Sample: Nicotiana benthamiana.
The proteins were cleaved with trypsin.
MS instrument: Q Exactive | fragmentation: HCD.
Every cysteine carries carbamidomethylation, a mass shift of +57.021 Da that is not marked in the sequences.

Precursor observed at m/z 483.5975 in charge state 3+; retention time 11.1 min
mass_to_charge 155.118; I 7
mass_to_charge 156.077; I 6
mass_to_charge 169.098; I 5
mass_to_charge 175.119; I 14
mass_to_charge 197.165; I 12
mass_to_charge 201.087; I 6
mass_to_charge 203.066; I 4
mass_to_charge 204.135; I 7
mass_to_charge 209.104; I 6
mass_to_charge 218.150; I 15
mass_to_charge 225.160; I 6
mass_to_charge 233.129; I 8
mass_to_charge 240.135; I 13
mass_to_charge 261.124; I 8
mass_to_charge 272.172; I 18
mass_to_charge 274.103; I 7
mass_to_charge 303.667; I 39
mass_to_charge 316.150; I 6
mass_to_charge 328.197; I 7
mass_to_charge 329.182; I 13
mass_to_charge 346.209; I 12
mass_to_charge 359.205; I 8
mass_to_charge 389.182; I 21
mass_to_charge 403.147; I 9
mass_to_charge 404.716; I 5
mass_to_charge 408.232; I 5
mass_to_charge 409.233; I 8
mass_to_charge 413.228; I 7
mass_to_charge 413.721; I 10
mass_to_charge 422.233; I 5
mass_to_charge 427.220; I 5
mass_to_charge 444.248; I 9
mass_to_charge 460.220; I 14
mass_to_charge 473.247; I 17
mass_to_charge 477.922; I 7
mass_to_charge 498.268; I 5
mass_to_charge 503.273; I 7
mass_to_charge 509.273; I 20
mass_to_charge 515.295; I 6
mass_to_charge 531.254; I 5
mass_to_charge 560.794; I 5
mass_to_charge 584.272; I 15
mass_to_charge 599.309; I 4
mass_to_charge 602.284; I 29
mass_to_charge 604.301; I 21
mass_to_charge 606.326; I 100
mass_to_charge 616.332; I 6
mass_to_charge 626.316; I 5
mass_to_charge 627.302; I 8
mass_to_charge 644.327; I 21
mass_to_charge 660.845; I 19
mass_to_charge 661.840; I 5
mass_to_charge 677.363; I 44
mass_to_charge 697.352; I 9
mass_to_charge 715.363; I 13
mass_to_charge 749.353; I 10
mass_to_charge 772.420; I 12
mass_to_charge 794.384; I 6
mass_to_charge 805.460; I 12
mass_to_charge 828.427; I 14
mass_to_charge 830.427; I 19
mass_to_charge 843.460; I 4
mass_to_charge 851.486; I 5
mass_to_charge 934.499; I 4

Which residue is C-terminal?
K, lysine.

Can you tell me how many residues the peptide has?
The peptide is 13 residues long.

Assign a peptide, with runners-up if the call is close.
KLSDAEKAPYQAK 0.99

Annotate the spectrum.
y2 at 218.150; y3 at 346.209; y4 at 509.273; y5 at 606.326; y5^2+ at 303.667; y6 at 677.363; y7 at 805.460; y8 at 934.499; y9^2+ at 503.273; y11^2+ at 604.301; y12^2+ at 660.845; b4 at 444.248; b6 at 644.327; b7 at 772.420; b8 at 843.460; b8^2+ at 422.233; y3-18 at 328.197; y3-17 at 329.182; b2-17 at 225.160; b4-17 at 427.220; b6-18 at 626.316; b6-17 at 627.302; b8-18^2+ at 413.228; b8-17^2+ at 413.721; a6 at 616.332; precursor-17^3+ at 477.922; internal AP at 169.098; internal AE at 201.087; internal SD at 203.066; internal PY-28 at 233.129; internal PY at 261.124; internal SDA at 274.103; internal LSD at 316.150; internal PYQ at 389.182; internal SDAE at 403.147; internal APYQ at 460.220

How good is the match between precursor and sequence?
Theoretical m/z 483.5963; mass error +2.5 ppm.